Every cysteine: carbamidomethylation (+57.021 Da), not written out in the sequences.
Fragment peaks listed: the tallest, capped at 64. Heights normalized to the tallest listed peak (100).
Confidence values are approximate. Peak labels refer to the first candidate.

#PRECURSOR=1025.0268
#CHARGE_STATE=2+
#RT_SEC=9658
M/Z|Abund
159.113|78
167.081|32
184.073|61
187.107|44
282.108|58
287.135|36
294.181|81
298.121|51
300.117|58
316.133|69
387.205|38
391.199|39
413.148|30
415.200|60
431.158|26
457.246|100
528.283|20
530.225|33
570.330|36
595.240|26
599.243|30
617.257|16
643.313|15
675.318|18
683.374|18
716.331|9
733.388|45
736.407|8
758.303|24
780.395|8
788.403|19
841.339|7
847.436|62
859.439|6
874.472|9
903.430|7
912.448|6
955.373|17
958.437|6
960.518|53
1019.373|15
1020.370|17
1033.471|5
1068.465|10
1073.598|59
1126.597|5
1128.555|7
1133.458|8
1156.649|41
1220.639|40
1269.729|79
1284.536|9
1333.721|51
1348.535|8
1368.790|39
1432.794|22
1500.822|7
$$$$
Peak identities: 294.18 = y(2) | 457.25 = y(3) | 570.33 = y(4) | 733.39 = y(5) | 847.44 = y(6) | 960.52 = y(7) | 1073.60 = y(8) | 1220.64 = y(9) | 1333.72 = y(10) | 1432.79 = y(11) | 874.47 = y(14) 2+ | 187.11 = b(2) | 617.26 = b(6) | 716.33 = b(7) | 1269.73 = y(10)-CH4SO | 1368.79 = y(11)-CH4SO | 599.24 = b(6)-H2O | 912.45 = b(9)-CH4SO | 958.44 = b(9)-H2O | 159.11 = a(2) | 282.11 = int DPS-H2O | 298.12 = int PSM-H2O | 300.12 = int DPS | 316.13 = int PSM | 391.20 = int LNY | 415.20 = int PSMV | 431.16 = int DPSM | 528.28 = int PSMVL | 675.32 = int PSMVLM(+15.99)
Best hit: SVDPSMVLM(+15.99)LLNYLYFK (0.99)
Modified residues: oxidation on M9
Formula: C96H149N19O26S2
Theoretical neutral mass: 2048.0363 Da
Explained intensity: 71%
Backbone bonds with an ion: 12 of 16
Measured neutral mass: 2048.039 Da
Stretches of unproven order: S1-V2, P4-M6, F16-K17

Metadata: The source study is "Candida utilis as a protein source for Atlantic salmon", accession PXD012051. Species of origin: Salmo salar. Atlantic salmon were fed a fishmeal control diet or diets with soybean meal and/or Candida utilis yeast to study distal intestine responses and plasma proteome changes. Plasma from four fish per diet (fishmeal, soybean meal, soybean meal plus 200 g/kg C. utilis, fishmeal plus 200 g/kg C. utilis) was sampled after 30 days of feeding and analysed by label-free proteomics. Sample conditions: material: blood plasma. Proteins were subjected to digestion with trypsin. Spectra were acquired on Q Exactive.